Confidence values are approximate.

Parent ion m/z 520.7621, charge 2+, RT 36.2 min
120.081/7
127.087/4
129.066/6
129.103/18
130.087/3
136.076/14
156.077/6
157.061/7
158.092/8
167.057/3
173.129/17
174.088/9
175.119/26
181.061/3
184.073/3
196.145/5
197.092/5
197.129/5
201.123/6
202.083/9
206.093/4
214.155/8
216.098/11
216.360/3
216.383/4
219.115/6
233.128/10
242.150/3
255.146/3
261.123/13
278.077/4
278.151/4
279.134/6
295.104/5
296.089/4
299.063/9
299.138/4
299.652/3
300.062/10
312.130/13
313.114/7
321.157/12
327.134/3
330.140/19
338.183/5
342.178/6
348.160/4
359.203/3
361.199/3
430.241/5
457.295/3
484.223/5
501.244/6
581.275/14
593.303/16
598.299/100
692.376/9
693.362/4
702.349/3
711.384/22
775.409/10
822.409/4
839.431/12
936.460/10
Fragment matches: 175.119 [y1 +R], 338.183 [y2 +Y], 501.244 [y3 +Y], 598.299 [y4 +P], 299.652 [y4²⁺], 711.384 [y5 +I], 839.431 [y6 +Q], 202.083 [b2 +NS], 330.140 [b3 +Q], 158.092 [y1-NH3], 321.157 [y2-NH3], 484.223 [y3-NH3], 581.275 [y4-NH3], 822.409 [y6-NH3], 184.073 [b2-H2O], 312.130 [b3-H2O], 313.114 [b3-NH3], 174.088 [a2], 214.155 [internal-QI-CO], 216.098 [internal-SQ], 233.128 [internal-PY-CO], 242.150 [internal-QI], 261.123 [internal-PY], 299.138 [internal-YY-CO], 327.134 [internal-YY], 136.076 [imm. Y]
What it could be:
  NSQIPYYR: 0.99
Mods: none
Molecular formula: C47H69N13O14
Share of listed intensity explained: 60%
Bonds covered: 6 of 7

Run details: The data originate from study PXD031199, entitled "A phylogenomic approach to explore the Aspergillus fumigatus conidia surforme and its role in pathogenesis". The sample: material: conidial surface peptides (trypsin shaving); medium: potato dextrose agar. The digesting enzyme was trypsin. Acquired on Q Exactive HF.